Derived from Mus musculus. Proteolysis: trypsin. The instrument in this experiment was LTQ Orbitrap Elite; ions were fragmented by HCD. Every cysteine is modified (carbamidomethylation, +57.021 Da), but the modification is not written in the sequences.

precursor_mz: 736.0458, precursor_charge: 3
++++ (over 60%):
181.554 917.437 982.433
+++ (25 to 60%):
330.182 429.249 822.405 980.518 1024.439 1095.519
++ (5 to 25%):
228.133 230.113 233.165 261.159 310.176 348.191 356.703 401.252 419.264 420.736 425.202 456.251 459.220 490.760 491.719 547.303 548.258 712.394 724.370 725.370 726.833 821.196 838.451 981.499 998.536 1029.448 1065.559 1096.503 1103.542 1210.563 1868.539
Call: TQLQQIQASLLCSM[Oxidation]EQALK - 90%
Mods: oxidation on M14
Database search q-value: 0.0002
Organism: Mus musculus
Observed mass: 2205.116 Da
Matched peaks: y7 822.405, y8 982.433, y8^2 491.719, y9 1095.519, y9^2 548.258, b2 230.113, b6 712.394, b9 998.536, b9-H2O 980.518, b9-NH3 981.499